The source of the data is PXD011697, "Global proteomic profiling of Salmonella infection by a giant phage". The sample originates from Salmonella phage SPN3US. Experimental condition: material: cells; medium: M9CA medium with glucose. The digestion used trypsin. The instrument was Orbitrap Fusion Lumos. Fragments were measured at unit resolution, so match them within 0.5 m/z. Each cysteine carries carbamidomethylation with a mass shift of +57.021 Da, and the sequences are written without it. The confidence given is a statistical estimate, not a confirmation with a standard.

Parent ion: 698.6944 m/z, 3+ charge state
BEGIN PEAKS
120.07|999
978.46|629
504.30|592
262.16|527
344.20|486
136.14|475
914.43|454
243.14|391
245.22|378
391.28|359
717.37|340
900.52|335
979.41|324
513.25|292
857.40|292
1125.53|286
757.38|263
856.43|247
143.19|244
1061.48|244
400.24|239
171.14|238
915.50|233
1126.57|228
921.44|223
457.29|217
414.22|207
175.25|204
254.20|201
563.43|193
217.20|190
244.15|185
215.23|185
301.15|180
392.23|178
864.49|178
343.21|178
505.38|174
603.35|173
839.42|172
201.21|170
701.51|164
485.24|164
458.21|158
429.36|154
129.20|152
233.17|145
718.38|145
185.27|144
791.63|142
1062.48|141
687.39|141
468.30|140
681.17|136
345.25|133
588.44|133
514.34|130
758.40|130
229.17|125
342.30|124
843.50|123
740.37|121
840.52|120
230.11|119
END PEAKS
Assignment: VANDLPFVLFGGM(ox)NVLESR (99%)
Modified residues: oxidation on M13 | Elemental formula: C94H148N24O28S | Precursor error: -0.1 ppm | Explained intensity: 51% | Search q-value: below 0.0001
What each peak is:
120.07 → imm. F
143.19 → a2+ or b3++
171.14 → b2+
175.25 → y1+
262.16 → y2+
391.28 → y3+
400.24 → b4+
485.24 → b9++ or a5+
504.30 → y4+
505.38 → y4+ isotope
513.25 → b5+
514.34 → b5+ isotope
563.43 → y10++
603.35 → y5+
717.37 → y6+
718.38 → y6+ isotope
740.37 → b7-NH3+
757.38 → b7+
758.40 → b7+ isotope
791.63 → y14++
843.50 → b16-H2O++
856.43 → b8+
864.49 → y7+
921.44 → y8+
978.46 → y9+
979.41 → y9+ isotope
1125.53 → y10+
1126.57 → y10+ isotope